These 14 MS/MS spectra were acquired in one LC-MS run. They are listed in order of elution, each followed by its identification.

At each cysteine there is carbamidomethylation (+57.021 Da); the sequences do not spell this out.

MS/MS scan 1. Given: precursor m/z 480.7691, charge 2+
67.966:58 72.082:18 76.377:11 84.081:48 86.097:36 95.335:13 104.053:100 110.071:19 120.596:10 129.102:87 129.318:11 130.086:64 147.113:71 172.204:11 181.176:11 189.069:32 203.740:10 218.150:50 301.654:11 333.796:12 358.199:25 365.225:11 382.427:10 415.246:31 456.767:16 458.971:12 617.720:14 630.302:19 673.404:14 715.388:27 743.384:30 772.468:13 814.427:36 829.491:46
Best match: MGVDRAIAK
ID confidence: high
Chemical formula: C40H73N13O12S
Residues whose order the peaks leave open: D4-A6
Fragment annotation: y1 147.113, y2 218.150, y6 673.404, y7 772.468, y8 829.491, y8^2+ 415.246, b2 189.069, b6 630.302, b7 743.384, b8 814.427, y1-H2O 129.102, y1-NH3 130.086, a7 715.388, imm. V 72.082, imm. K-NH3 84.081, imm. L/I 86.097, imm. M 104.053

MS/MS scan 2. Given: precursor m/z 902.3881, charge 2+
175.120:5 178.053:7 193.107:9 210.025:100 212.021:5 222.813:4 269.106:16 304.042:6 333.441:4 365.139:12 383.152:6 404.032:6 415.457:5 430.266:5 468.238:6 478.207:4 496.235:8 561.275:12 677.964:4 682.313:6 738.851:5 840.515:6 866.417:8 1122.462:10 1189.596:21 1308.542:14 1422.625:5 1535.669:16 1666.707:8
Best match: HMNLWETDTDASNNR
ID confidence: high
Chemical formula: C73H110N24O28S
Residues whose order the peaks leave open: E6-D10, A11-N14
Fragment annotation: y1 175.120, y5 561.275, y10 1122.462, y11 1308.542, y13 1535.669, y14 1666.707, b2 269.106, b3 383.152, b4 496.235, b5 682.313, b3-H2O 365.139, a4 468.238

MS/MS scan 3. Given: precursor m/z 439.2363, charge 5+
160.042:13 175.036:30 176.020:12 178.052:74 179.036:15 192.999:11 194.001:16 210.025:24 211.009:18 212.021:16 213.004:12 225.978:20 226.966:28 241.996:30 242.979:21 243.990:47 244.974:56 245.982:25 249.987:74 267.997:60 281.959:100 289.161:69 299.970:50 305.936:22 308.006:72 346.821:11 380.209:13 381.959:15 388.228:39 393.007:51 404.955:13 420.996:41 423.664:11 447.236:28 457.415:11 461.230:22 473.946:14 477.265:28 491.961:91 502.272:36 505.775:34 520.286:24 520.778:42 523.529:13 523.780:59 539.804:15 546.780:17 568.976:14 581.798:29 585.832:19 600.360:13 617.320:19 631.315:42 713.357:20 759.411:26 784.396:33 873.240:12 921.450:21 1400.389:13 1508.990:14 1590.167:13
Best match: TADNRVIDHIQAVKENVGGR
ID confidence: fairly high
Chemical formula: C91H154N32O31
Residues whose order the peaks leave open: T1-H9, I10-V13, G18-R20
Fragment annotation: y3 289.161, y4 388.228, y5 502.272, y6 631.315, y7 759.411, y7^2+ 380.209, y11^2+ 585.832, y10-H2O^2+ 520.286, y10-NH3^2+ 520.778

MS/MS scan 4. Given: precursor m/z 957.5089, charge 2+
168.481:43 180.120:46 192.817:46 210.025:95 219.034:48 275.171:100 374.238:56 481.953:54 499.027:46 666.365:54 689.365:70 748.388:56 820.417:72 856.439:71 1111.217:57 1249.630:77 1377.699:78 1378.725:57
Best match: VQEHIERELDKYVAGK
ID confidence: fairly high
Chemical formula: C84H136N24O27
Residues whose order the peaks leave open: V1-D10, A14-K16
Fragment annotation: y3 275.171, y4 374.238, b10 1249.630, b11 1377.699, b11^2+ 689.365, b13^2+ 820.417

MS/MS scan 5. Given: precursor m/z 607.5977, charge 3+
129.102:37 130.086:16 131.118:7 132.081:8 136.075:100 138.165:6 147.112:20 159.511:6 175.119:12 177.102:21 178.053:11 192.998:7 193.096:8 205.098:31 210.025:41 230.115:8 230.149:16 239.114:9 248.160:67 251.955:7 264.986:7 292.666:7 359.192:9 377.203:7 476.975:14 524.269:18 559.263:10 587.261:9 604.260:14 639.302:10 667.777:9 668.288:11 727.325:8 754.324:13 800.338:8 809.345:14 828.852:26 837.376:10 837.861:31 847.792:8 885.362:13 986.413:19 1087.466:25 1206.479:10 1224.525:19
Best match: FGYTQHTTMDDFETK
ID confidence: high
Chemical formula: C80H113N19O28S
Residues whose order the peaks leave open: F1-G2, T4-Q5
Fragment annotation: y1 147.112, y2 248.160, y3 377.203, y4 524.269, y5 639.302, y6 754.324, y7 885.362, y8 986.413, y9 1087.466, y10 1224.525, y12^2+ 727.325, b2 205.098, y1-H2O 129.102, y1-NH3 130.086, y2-H2O 230.149, y3-H2O 359.192, y10-NH3^2+ 604.260, y11-H2O^2+ 667.777, y11-NH3^2+ 668.288, y13-NH3^2+ 800.338, y14-NH3^2+ 828.852, a2 177.102, internal-TQ 230.115, internal-HT 239.114, imm. Y 136.075

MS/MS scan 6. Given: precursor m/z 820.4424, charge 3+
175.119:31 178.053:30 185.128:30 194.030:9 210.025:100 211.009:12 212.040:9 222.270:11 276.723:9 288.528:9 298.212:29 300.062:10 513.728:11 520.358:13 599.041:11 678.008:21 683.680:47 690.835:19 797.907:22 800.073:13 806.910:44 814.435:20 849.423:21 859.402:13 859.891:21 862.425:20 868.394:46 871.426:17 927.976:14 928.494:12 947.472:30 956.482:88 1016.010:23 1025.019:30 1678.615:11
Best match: IALLHGLEPVANETAQERDARR
ID confidence: fairly high
Chemical formula: C104H175N35O34
Residues whose order the peaks leave open: I1-A2, P9-R21
Fragment annotation: y1 175.119, y14^2+ 806.910, y15^2+ 871.426, y16^2+ 927.976, y17^2+ 956.482, y18^2+ 1025.019, b2 185.128, b3 298.212, y14-H2O^2+ 797.907, y15-H2O^2+ 862.425, y17-H2O^2+ 947.472, y18-H2O^2+ 1016.010, precursor-H2O^3+ 814.435

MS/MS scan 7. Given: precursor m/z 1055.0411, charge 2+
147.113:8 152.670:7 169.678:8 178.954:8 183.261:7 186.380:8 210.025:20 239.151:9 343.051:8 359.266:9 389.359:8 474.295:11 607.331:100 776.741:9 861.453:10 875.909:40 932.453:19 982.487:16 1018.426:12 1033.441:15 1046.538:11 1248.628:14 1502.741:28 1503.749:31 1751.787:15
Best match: VRHVDPSTNELCNLDLVK
ID confidence: fairly high
Chemical formula: C89H149N27O30S
Residues whose order the peaks leave open: V1-D5, P6-L11, C12-L14
Fragment annotation: y1 147.113, y3 359.266, y4 474.295, y7 861.453, y13 1502.741, b5 607.331, b11 1248.628, b15^2+ 875.909, b16^2+ 932.453, b2-NH3 239.151, precursor-NH3^2+ 1046.538, y13 isotope 1503.749

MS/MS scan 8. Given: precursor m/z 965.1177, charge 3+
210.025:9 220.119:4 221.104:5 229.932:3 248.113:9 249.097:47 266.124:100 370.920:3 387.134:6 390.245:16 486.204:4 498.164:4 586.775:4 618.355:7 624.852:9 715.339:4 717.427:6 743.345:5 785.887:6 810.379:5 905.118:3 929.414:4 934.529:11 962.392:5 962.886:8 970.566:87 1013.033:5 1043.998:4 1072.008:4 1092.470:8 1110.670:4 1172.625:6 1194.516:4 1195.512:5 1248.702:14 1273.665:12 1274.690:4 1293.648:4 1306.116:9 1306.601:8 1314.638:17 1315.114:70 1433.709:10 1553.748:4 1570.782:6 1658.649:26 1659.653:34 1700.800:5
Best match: HQPCEVSGLWEHCTSDPGVVLDSKR
ID confidence: fairly high
Chemical formula: C122H189N37O41S2
Residues whose order the peaks leave open: H1-Q2, P3-V6, S7-W10, S15-D16, P17-V19, L21-D22, S23-R25
Fragment annotation: y3 390.245, y5 618.355, y6 717.427, y9 970.566, y11 1172.625, y12 1273.665, y13 1433.709, y14 1570.782, y14^2+ 785.887, y19^2+ 1072.008, y23^2+ 1314.638, b2 266.124, b10 1194.516, b16^2+ 962.392, y14-NH3 1553.748, y23-NH3^2+ 1306.116, b2-H2O 248.113, b2-NH3 249.097, internal-PCE 387.134, internal-PCEV 486.204, b16^2+ isotope 962.886, b10 isotope 1195.512

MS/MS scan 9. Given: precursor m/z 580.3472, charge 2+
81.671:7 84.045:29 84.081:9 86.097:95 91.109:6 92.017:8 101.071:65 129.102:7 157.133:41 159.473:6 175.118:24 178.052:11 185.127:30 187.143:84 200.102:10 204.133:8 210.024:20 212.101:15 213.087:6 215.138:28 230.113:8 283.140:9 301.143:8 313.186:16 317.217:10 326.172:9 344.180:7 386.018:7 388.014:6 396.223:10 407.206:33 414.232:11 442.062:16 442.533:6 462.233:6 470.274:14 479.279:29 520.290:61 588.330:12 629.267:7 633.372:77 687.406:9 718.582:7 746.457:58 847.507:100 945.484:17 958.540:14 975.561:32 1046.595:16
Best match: LAQTLILMTR
ID confidence: high
Chemical formula: C51H94N14O14S
Residues whose order the peaks leave open: M8-T9
Fragment annotation: y1 175.118, y3 407.206, y4 520.290, y5 633.372, y6 746.457, y7 847.507, y8 975.561, y9 1046.595, b2 185.127, b3 313.186, b4 414.232, y8-NH3 958.540, y8-H2O^2+ 479.279, b4-H2O 396.223, a2 157.133, internal-TL-CO 187.143, internal-AQ 200.102, internal-QT-H2O 212.101, internal-TL 215.138, internal-QT 230.113, imm. Q-NH3 84.045, imm. L/I 86.097, imm. Q 101.071

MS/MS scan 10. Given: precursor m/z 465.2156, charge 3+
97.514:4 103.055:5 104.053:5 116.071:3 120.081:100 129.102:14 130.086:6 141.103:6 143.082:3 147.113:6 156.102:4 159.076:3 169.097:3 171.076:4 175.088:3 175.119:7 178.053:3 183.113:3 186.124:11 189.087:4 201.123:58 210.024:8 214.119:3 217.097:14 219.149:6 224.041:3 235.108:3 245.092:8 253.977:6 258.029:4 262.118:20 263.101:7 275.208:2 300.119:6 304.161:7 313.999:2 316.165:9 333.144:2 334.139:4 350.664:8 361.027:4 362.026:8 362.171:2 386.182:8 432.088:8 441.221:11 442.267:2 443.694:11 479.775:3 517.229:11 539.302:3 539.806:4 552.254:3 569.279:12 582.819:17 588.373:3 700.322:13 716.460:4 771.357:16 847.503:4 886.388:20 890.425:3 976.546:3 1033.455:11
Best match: FNVFDAMQHER
ID confidence: high
Chemical formula: C61H88N18O18S
Residues whose order the peaks leave open: F1-N2
Fragment annotation: y1 175.119, y2 304.161, y3 441.221, y4 569.279, y5 700.322, y5^2+ 350.664, y6 771.357, y6^2+ 386.182, y7 886.388, y7^2+ 443.694, y8 1033.455, y8^2+ 517.229, b2 262.118, y4-NH3 552.254, b2-NH3 245.092, internal-NV-CO 186.124, internal-NV 214.119, internal-FD-CO 235.108, internal-FD 263.101, internal-FDA 334.139, internal-VFD 362.171, imm. M 104.053, imm. F 120.081

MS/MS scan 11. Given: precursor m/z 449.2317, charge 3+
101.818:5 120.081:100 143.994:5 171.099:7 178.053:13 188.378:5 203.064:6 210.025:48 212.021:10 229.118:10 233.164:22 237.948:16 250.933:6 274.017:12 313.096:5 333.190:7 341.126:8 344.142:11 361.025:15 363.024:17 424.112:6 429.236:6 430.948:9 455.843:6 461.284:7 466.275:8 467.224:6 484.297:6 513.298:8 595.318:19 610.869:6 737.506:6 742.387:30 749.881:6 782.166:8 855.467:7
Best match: FLDDLFEYRK
ID confidence: fairly high
Chemical formula: C64H92N14O18
Residues whose order the peaks leave open: F1-D4, Y8-K10
Fragment annotation: y3 466.275, y4 595.318, y5 742.387, y6 855.467, a2 233.164, internal-LDD 344.142, imm. F 120.081

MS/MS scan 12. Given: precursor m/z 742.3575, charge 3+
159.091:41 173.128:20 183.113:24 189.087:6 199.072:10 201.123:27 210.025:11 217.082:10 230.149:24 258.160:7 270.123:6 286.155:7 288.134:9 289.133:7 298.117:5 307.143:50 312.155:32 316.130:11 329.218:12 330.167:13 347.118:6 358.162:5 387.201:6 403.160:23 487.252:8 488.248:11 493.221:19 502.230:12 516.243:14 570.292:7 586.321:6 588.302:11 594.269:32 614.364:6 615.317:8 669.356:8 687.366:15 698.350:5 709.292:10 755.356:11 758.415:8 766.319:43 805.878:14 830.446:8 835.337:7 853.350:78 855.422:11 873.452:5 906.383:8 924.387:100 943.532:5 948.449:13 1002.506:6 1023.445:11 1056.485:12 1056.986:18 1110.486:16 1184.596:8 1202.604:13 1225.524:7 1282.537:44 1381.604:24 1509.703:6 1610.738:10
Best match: ISEWVTKVGDSVASGDTWCK
ID confidence: high
Chemical formula: C97H149N25O33S
Residues whose order the peaks leave open: C19-K20
Fragment annotation: y2 307.143, y3 493.221, y4 594.269, y5 709.292, y6 766.319, y7 853.350, y8 924.387, y9 1023.445, y10 1110.486, y11 1225.524, y12 1282.537, y13 1381.604, y14 1509.703, y14^2+ 755.356, y15 1610.738, y15^2+ 805.878, y16^2+ 855.422, y17^2+ 948.449, y19^2+ 1056.485, b2 201.123, b3 330.167, b4 516.243, b5 615.317, b8 943.532, b11 1202.604, y2-H2O 289.133, y7-H2O 835.337, y8-H2O 906.383, b2-H2O 183.113, b3-H2O 312.155, b6-H2O 698.350, b11-H2O 1184.596, a2 173.128, a4 488.248, internal-SE-CO 189.087, internal-SE-H2O 199.072, internal-SE 217.082, internal-TK 230.149, internal-WV-CO 258.160, internal-TW-H2O 270.123, internal-WV 286.155, internal-TW 288.134, internal-EW-H2O 298.117, internal-EW 316.130, internal-VTK 329.218, internal-WC 347.118, internal-WVT 387.201, internal-SEW 403.160, internal-SEWV 502.230, imm. W 159.091, y19^2+ isotope 1056.986

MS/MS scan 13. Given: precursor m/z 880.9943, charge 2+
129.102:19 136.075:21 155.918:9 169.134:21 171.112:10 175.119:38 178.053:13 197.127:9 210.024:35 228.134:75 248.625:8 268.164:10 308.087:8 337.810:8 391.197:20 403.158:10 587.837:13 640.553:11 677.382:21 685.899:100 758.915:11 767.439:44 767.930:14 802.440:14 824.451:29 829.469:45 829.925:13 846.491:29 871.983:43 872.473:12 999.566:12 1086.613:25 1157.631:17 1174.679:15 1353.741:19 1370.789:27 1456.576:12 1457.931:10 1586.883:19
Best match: LNYPVASGIPAFISRR
ID confidence: fairly high
Chemical formula: C81H129N23O21
Residues whose order the peaks leave open: P4-V5, A6-I9, P10-R15
Fragment annotation: y1 175.119, y7 846.491, y11 1174.679, y11^2+ 587.837, y13 1370.789, y13^2+ 685.899, y15^2+ 824.451, b2 228.134, b3 391.197, y7-NH3 829.469, y9-NH3 999.566, y10-NH3 1086.613, y11-NH3 1157.631, y13-NH3^2+ 677.382, y14-NH3^2+ 758.915, precursor-H2O^2+ 871.983, precursor-NH3^2+ 872.473, internal-PV-CO 169.134, internal-VA 171.112, internal-PV 197.127, internal-PVA 268.164, imm. Y 136.075

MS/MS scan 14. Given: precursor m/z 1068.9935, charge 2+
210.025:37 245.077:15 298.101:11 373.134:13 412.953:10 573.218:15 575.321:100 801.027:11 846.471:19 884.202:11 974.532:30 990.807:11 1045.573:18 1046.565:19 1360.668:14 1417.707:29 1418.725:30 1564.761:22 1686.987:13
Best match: EADEQFGDEAAGASALPMSLK
ID confidence: fairly high
Chemical formula: C90H141N23O35S
Residues whose order the peaks leave open: E1-Q5, D8-A10, G12-A13, S14-L16, P17-K21
Fragment annotation: y5 575.321, y8 846.471, y10 974.532, y11 1045.573, y14 1360.668, y15 1417.707, y16 1564.761, b5 573.218, b3-H2O 298.101, internal-DE 245.077, internal-DEQ 373.134

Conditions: The study's record names Leishmania tarentolae and Trypanosoma cruzi cruzi. Digestion was done with trypsin. Tandem mass spectra were obtained on Q Exactive.